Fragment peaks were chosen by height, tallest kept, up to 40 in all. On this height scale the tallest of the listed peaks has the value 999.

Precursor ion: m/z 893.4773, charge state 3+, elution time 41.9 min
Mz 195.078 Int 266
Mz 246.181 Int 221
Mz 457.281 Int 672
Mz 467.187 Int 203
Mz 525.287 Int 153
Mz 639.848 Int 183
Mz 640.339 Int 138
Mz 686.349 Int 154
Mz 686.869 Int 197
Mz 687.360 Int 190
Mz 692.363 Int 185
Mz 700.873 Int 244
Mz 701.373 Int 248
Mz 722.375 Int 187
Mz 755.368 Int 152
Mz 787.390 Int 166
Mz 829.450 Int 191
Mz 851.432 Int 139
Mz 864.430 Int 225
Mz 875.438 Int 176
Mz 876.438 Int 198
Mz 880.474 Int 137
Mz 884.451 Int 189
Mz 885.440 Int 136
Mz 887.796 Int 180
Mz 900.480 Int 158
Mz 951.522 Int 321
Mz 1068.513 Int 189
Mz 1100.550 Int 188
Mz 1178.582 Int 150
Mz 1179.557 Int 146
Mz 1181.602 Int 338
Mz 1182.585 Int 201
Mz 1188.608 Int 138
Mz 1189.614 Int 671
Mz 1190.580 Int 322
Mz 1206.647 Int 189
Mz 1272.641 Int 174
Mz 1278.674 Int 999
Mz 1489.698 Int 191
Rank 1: KPADLQNLAPGTH[+57.0215]PPFITFNSEVK
Confidence in the match: low, 40%
Explained peaks:
Mz 195.078 Int 266 <?>
Mz 246.181 Int 221 <y2>
Mz 457.281 Int 672 <?>
Mz 467.187 Int 203 <?>
Mz 525.287 Int 153 <?>
Mz 639.848 Int 183 <y11^2>
Mz 640.339 Int 138 <?>
Mz 686.349 Int 154 <?>
Mz 686.869 Int 197 <?>
Mz 687.360 Int 190 <?>
Mz 692.363 Int 185 <b13-NH3^2>
Mz 700.873 Int 244 <b13^2>
Mz 701.373 Int 248 <b13^2 13C>
Mz 722.375 Int 187 <?>
Mz 755.368 Int 152 <?>
Mz 787.390 Int 166 <y13^2>
Mz 829.450 Int 191 <?>
Mz 851.432 Int 139 <?>
Mz 864.430 Int 225 <y15^2>
Mz 875.438 Int 176 <?>
Mz 876.438 Int 198 <?>
Mz 880.474 Int 137 <b8>
Mz 884.451 Int 189 <?>
Mz 885.440 Int 136 <?>
Mz 887.796 Int 180 <precursor-NH3^3>
Mz 900.480 Int 158 <?>
Mz 951.522 Int 321 <b9>
Mz 1068.513 Int 189 <?>
Mz 1100.550 Int 188 <b20-NH3^2>
Mz 1178.582 Int 150 <?>
Mz 1179.557 Int 146 <?>
Mz 1181.602 Int 338 <y10>
Mz 1182.585 Int 201 <y21-H2O^2>
Mz 1188.608 Int 138 <?>
Mz 1189.614 Int 671 <b12-NH3>
Mz 1190.580 Int 322 <?>
Mz 1206.647 Int 189 <b12>
Mz 1272.641 Int 174 <?>
Mz 1278.674 Int 999 <y11>
Mz 1489.698 Int 191 <?>

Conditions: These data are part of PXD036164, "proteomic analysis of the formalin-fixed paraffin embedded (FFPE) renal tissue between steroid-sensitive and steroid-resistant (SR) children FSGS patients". Taxon: Homo sapiens. Sample conditions: material: kidney biopsy, formalin-fixed paraffin-embedded; clinical group: focal segmental glomerulosclerosis (children). The digest was prepared with trypsin. Fragment spectra were generated by HCD and measured on Q Exactive HF.